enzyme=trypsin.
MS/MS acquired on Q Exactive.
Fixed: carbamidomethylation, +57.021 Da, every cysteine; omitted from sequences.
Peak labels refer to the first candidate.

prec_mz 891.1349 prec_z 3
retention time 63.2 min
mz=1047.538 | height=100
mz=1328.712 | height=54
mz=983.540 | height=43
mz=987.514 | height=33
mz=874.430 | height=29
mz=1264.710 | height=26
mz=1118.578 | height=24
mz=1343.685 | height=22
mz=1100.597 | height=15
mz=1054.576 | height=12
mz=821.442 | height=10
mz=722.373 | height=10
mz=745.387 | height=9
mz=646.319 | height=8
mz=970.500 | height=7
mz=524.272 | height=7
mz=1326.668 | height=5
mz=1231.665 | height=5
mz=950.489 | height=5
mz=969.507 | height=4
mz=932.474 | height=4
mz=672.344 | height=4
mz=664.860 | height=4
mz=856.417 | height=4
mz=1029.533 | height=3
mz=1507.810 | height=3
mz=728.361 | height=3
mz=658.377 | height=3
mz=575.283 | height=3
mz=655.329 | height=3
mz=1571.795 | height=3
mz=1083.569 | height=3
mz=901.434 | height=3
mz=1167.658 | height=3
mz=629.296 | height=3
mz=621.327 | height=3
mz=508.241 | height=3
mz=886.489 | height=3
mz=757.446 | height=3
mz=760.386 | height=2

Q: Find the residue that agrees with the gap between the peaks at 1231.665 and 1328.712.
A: Between the peaks lies a gap of 97.047, matching proline (P), for which the residue mass is 97.053.

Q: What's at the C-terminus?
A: Lysine, K.

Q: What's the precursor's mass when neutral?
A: The expression (m/z − 1.00728) × 3 evaluates to 2670.383 Da.

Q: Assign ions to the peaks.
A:
| m/z | ion |
|---|---|
| 508.24 | y4 |
| 621.33 | y5 |
| 722.37 | y6 |
| 821.44 | y7 |
| 950.49 | y8 |
| 1047.54 | y9 |
| 524.27 | y9^2 |
| 1118.58 | y10 |
| 1231.67 | y11 |
| 1328.71 | y12 |
| 664.86 | y12^2 |
| 1571.80 | y14 |
| 575.28 | b5 |
| 646.32 | b6 |
| 745.39 | b7 |
| 874.43 | b8 |
| 987.51 | b9 |
| 1100.60 | b10 |
| 1343.69 | b12 |
| 658.38 | y6-CH4SO |
| 757.45 | y7-CH4SO |
| 886.49 | y8-CH4SO |
| 932.47 | y8-H2O |
| 983.54 | y9-CH4SO |
| 1029.53 | y9-H2O |
| 1054.58 | y10-CH4SO |
| 1167.66 | y11-CH4SO |
| 1264.71 | y12-CH4SO |
| 629.30 | b6-NH3 |
| 728.36 | b7-NH3 |
| 856.42 | b8-H2O |
| 969.51 | b9-H2O |
| 1083.57 | b10-NH3 |
| 1326.67 | b12-NH3 |
| 655.33 | int(PEVTLD) |

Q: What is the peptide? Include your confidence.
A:
1) NPSLYAVELINEPLAPEVTLDM[+15.9949]VK	0.99